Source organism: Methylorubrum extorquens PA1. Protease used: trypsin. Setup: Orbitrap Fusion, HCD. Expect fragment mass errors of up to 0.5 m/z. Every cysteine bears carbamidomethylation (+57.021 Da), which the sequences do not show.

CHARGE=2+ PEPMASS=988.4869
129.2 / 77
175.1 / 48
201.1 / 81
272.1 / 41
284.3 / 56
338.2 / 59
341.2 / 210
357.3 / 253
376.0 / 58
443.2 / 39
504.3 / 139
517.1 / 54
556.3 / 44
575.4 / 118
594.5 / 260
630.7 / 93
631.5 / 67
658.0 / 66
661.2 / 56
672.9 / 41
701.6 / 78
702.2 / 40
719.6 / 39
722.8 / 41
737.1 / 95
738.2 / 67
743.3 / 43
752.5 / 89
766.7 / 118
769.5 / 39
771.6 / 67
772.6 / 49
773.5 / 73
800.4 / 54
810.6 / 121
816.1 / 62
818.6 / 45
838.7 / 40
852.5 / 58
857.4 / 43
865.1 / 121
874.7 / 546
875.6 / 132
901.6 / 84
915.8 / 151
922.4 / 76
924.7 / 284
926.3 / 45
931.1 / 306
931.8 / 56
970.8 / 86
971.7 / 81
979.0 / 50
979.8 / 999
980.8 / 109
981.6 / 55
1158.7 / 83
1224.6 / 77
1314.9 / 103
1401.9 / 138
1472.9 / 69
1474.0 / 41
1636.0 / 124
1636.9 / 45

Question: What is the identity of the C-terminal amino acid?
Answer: Lysine (K).

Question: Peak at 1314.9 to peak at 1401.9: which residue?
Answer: Peak-to-peak difference 87.0; matches serine (S), residue mass 87.0.

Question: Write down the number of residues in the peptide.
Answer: It has 18 residues.

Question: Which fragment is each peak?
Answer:
| m/z | ion |
|---|---|
| 284.3 | y2+ +HK |
| 341.2 | y3+ +G |
| 752.5 | y7+ |
| 1158.7 | y10+ +YSR |
| 1314.9 | y12+ +GV |
| 658.0 | y12++ |
| 1401.9 | y13+ +S |
| 1472.9 | y14+ +A |
| 737.1 | y14++ |
| 810.6 | y15++ +F |
| 874.7 | y16++ +Q |
| 931.1 | y17++ +I |
| 357.3 | b3+ +DIQ |
| 504.3 | b4+ +F |
| 575.4 | b5+ +A |
| 719.6 | b7+ +SG |
| 981.6 | b9+ +VY |
| 1224.6 | b11+ +SR |
| 1636.0 | b15+ |
| 915.8 | b17++ +GH |
| 129.2 | y1-H2O+ |
| 800.4 | b8-H2O+ |
| 201.1 | a2+ |
| 979.8 | p-H2O++ |
| 1474.0 | y14+ isotope |
| 1636.9 | b15+ isotope |

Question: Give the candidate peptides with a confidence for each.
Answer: DIQFASGVYSRPAQDGHK (confidence 99%)

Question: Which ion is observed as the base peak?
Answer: mz=979.8; ion=p-H2O++; description=the whole peptide after loss of water

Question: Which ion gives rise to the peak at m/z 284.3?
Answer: The identity of the m/z 284.3 peak is y2+: the last 2 residues (HK), charge 1+.